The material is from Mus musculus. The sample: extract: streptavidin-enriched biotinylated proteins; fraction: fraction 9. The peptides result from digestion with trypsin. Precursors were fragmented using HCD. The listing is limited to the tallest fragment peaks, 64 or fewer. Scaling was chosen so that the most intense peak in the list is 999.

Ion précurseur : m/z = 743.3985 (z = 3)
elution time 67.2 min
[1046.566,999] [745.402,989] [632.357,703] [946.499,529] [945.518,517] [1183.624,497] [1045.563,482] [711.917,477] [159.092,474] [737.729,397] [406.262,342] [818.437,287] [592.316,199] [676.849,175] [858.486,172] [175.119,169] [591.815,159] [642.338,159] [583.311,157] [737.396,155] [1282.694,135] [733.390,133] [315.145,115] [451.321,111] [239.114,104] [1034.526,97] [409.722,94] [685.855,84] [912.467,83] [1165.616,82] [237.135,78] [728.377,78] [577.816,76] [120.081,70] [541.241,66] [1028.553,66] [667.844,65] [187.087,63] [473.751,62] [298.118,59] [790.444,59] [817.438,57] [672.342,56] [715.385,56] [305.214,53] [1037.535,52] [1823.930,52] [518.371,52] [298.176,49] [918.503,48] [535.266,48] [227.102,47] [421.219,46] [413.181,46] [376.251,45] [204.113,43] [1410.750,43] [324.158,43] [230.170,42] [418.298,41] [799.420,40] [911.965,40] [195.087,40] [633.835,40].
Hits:
1. [TMTpro]-TPEWQVHTSIPLSC[Carbamidomethyl]IR - 99%
Chemical formula: C93[13C]7H159N25[15N]2O28S
Precursor error: -0.3 ppm
Bond coverage: 11 of 15
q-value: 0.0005
Protein's organism: Mus musculus
Observed mass: 2227.174 Da
Fragment assignments: 159.09 immonium W, 175.12 y1, 227.10 int PE, 237.14 int VH, 239.11 int HT, 298.18 int SIP, 305.21 tag ion, 315.15 int WQ, 406.26 b1, 413.18 int PEW, 535.27 y4, 541.24 int PEWQ, 591.82 b7^2, 592.32 y10^2, 632.36 b3, 642.34 b8^2, 676.85 b9-H2O^2, 685.86 b9^2, 728.38 y6-NH3, 733.39 b10-H2O^2, 737.40 parent-H2O^3, 737.73 parent-NH3^3, 745.40 y6, 790.44 a4, 818.44 b4, 858.49 y7, 911.97 y15^2, 912.47 y15^2 isotope, 918.50 a5, 945.52 y8, 946.50 b5, 1045.56 b6, 1046.57 y9, 1183.62 y10, 1282.69 y11, 1410.75 y12